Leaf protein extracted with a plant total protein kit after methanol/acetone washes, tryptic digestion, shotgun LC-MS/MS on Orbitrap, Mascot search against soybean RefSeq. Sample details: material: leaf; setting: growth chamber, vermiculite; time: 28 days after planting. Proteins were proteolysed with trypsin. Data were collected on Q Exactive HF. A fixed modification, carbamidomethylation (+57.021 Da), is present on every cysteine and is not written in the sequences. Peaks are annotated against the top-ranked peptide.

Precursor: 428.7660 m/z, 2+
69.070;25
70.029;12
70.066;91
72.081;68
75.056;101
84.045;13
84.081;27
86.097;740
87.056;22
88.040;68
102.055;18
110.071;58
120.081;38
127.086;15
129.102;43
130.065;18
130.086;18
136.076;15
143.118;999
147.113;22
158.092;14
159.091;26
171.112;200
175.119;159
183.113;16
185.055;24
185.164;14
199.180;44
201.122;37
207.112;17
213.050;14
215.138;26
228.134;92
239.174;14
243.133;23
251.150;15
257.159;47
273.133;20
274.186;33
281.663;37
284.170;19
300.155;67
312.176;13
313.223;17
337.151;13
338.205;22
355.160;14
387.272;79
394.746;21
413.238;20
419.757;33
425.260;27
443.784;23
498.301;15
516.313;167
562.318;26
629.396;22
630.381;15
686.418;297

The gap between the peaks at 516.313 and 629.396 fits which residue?
A difference of 113.083 is observed; it matches leucine or isoleucine (L/I), residue mass 113.084.

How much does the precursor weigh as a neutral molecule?
The expression (m/z − 1.00728) × 2 evaluates to 855.517 Da.

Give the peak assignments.
y1 +R at 175.119; y2 +V at 274.186; y3 +I at 387.272; y4 +E at 516.313; y5 +L at 629.396; y6 +G at 686.418; b2 +GI at 171.112; b3 +G at 228.134; y1-NH3 at 158.092; y2-NH3 at 257.159; y4-H2O at 498.301; a2 at 143.118; precursor-H2O^2 at 419.757; int. LE-CO at 215.138; int. LE at 243.133; int. GLE at 300.155; int. IGLE at 413.238; V immonium at 72.081; E-H2O immonium at 84.045; L/I immonium at 86.097; E immonium at 102.055

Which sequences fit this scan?
GIGLEIVR
Confidence in the match: 0.99
Alternatives: none close

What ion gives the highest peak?
The peak at m/z 143.118 is a2: the first 2 residues (GI), charge 1+, minus CO.